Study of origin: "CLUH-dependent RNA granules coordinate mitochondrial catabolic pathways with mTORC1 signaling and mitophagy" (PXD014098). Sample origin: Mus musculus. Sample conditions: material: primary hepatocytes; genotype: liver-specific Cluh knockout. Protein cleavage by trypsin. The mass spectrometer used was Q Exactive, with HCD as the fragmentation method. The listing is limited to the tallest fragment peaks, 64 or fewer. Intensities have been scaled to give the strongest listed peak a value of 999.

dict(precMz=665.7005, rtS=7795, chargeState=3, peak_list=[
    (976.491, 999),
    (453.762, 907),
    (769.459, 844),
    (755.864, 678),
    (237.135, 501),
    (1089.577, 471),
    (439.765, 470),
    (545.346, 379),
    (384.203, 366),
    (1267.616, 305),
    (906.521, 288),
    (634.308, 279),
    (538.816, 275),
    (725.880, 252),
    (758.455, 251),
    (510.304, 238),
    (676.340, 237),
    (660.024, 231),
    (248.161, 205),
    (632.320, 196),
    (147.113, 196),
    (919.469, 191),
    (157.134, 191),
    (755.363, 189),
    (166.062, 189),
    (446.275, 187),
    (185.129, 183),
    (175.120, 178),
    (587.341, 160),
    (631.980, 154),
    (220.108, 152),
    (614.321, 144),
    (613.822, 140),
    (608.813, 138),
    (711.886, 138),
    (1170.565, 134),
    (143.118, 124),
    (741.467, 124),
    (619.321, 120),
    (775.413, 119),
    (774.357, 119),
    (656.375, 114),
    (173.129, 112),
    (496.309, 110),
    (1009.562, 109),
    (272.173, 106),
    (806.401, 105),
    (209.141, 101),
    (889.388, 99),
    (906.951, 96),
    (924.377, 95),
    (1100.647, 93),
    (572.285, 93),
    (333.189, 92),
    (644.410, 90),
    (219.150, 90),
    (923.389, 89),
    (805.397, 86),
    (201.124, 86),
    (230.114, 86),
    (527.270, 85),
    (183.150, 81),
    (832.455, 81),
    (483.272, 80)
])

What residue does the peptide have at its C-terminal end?
Arginine (R).

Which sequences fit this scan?
1. AVSRELLHLGC(+57.02)N(+0.98)VVIASR: 95%

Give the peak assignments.
976.491 is y(9); 453.762 is b(8)++; 769.459 is b(7); 1089.577 is y(10); 545.346 is y(5); 906.521 is b(8); 538.816 is b(10)++; 725.880 is b(13)++; 510.304 is b(9)++; 676.340 is b(12)++; 660.024 is precursor-NH3+++; 919.469 is y(8); 157.134 is int IA-CO; 446.275 is y(4); 185.129 is int IA; 175.120 is y(1); 614.321 is y(11)++ 13C; 613.822 is y(11)++; 143.118 is a(2); 741.467 is a(7); 775.413 is b(14)++; 656.375 is b(6); 333.189 is y(3); 644.410 is y(6)

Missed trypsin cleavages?
1 altogether: after R4.

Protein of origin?
Peroxisomal trans-2-enoyl-CoA reductase (Pecr, Q99MZ7), residues 33 to 50.

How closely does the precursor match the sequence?
Calculation gives m/z 665.6983, hence an error of +3.3 ppm.